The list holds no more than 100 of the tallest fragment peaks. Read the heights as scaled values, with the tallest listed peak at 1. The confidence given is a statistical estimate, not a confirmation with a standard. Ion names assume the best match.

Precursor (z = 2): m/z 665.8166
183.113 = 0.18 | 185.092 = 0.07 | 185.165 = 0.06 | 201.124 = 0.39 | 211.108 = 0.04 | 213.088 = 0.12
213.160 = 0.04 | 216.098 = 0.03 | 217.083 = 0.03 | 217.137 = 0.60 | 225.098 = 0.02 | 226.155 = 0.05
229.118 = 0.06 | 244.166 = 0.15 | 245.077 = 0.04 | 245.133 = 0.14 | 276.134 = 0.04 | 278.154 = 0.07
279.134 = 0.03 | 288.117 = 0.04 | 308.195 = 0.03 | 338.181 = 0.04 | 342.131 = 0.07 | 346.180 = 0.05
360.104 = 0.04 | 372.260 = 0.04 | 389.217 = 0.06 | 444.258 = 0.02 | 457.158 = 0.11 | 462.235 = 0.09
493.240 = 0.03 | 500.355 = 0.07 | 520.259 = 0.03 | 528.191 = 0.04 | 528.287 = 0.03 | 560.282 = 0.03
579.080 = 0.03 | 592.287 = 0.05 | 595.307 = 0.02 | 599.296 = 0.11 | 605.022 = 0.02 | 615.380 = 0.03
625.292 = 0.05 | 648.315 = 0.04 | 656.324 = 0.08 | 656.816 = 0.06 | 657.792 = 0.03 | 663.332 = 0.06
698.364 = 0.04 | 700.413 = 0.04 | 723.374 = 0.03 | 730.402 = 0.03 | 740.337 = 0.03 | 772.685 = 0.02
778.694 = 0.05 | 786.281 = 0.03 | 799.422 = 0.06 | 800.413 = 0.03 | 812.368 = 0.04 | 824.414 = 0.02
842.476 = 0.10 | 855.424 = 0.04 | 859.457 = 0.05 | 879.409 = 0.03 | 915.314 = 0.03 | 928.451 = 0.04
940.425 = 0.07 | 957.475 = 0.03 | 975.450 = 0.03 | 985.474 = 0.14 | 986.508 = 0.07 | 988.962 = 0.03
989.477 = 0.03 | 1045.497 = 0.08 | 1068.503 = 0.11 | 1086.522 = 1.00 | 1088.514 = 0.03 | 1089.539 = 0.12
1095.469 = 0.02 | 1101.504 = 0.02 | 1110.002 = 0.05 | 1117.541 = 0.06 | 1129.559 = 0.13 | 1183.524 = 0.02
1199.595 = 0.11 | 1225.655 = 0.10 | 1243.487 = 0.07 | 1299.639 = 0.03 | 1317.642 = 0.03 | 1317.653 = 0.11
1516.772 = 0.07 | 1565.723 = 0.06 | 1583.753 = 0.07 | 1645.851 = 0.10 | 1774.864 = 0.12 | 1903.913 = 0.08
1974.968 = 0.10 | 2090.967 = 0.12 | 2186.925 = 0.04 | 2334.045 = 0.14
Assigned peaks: 462.235 (y3); 599.296 (y4); 698.364 (y5); 928.451 (y7); 985.474 (y8); 493.240 (y8^2); 1086.522 (y9); 1199.595 (y10); 245.133 (b2); 346.180 (b3); 1068.503 (y9-18); 217.137 (a2); 656.816 (parent-18^2); 288.117 (internal TGE); 338.181 (internal TVH)
Matches:
1. MITGETVHWEK, probability 0.90
Chemical formula: C59H91N15O18S
Monoisotopic mass: 1329.6387 Da
Error: -15.1 ppm
Share of listed intensity explained: 34%
Protein: Fatty acid synthase subunit beta (SMACR_00840, A0A8S8ZKQ6)
Residues whose order the peaks leave open: E5-T6, W9-K11

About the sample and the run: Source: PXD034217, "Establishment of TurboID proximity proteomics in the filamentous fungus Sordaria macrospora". This sample is of Sordaria macrospora origin. The proteins had been digested by trypsin. The mass spectrometer was Q Exactive HF. Note that fragments of known charge are reported as if singly charged.